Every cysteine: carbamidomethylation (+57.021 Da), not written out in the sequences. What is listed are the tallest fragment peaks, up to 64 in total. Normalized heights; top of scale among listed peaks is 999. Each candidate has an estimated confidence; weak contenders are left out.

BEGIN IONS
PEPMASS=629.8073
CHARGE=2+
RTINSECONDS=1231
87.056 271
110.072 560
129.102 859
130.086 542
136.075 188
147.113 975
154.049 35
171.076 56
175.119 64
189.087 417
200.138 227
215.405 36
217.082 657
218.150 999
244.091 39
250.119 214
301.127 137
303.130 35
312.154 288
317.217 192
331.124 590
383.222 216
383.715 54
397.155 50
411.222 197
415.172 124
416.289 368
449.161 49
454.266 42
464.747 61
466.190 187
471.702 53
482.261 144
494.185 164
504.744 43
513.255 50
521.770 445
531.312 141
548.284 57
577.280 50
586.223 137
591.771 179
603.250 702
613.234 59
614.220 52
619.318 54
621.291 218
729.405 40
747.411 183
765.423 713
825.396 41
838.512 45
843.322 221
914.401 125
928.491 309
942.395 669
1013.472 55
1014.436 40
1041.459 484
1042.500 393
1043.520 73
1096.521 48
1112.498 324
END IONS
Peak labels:
147.113: y1
218.150: y2
317.217: y3
416.289: y4
531.312: y5
765.423: y7
383.222: y7 2+
928.491: y8
464.747: y8 2+
521.770: y9 2+
217.082: b2
331.124: b3
494.185: b4
843.322: b7
942.395: b8
471.702: b8 2+
1041.459: b9
1112.498: b10
129.102: y1-H2O
130.086: y1-NH3
200.138: y2-H2O
747.411: y7-H2O
513.255: y9-NH3 2+
577.280: y10-H2O 2+
613.234: b5-H2O
614.220: b5-NH3
189.087: a2
303.130: a3
466.190: a4
914.401: a8
1013.472: a9
621.291: p-NH3 2+
244.091: internal-EN
301.127: internal-YH
312.154: internal-PDV
411.222: internal-PDVV
415.172: internal-NYH
482.261: internal-PDVVA
87.056: immonium N
110.072: immonium H
136.075: immonium Y
Best hit: SENYHPDVVAK - 99%
Formula: C55H83N15O19
Theoretical neutral mass: 1257.5990 Da
Precursor mass error: +0.9 ppm
Share of listed intensity explained: 84%
Order not shown by the fragments: S1-E2, H5-P6

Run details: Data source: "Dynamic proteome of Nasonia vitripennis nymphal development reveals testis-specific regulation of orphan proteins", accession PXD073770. The sample analysed here came from Nasonia vitripennis. Digested with trypsin. Acquired on Q Exactive HF.